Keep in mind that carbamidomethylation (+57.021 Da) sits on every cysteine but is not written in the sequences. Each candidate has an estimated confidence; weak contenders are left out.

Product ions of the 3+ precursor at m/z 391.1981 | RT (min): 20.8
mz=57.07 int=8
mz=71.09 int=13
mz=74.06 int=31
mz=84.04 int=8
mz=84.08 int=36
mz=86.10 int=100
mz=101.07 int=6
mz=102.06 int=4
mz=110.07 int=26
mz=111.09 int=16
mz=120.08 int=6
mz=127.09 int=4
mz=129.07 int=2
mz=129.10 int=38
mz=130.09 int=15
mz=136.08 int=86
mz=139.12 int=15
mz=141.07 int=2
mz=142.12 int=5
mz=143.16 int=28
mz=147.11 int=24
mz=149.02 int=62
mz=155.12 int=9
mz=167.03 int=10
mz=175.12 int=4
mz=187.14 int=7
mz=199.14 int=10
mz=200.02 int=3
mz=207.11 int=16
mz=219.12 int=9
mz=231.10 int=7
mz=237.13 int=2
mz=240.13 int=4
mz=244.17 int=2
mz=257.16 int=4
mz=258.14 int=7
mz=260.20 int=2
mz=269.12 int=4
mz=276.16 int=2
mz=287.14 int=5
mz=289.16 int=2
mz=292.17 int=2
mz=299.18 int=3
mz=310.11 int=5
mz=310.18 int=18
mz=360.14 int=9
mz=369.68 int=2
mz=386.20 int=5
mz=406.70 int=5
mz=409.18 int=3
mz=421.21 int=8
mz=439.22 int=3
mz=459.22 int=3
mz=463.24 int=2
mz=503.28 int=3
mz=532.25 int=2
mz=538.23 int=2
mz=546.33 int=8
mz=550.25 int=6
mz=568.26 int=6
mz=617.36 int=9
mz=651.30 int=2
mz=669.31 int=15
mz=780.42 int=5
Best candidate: MEKLTEEYK with an M+1 precursor - 90%; else M(ox)VLGDHVEQK - 10%
Another sequence also explains some of the peaks.
PTMs: none
Matched intensity: 56%
Bonds covered: 5 of 8
Measured neutral mass: 1170.572 Da (M+1 peak)
Order not fixed by the main ion series: M1-L4
Peak annotations, taking the likeliest candidate: 86.10 [L/I immonium]; 136.08 [Y immonium]; 129.10 [y1-H2O]; 84.08 [K-NH3 immonium]; 74.06 [y1(2+)]; 147.11 [y1]; 310.18 [y2]; 669.31 [y5]; 130.09 [y1-NH3]; 360.14 [int. TEE]; 84.04 [E-H2O immonium]; 421.21 [y3-H2O]; 258.14 [int. EK]; 231.10 [int. TE]; 550.25 [y4-H2O]; 568.26 [y4]; 240.13 [int. EK-H2O]; 102.06 [E immonium]; 439.22 [y3]; 651.30 [y5-H2O]; 292.17 [y2-H2O]

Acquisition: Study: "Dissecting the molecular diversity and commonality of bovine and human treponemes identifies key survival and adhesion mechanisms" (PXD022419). The sample: organism: Treponema phagedenis; material: cell pellet. Protein cleavage by trypsin. Tandem mass spectra were obtained on Q Exactive.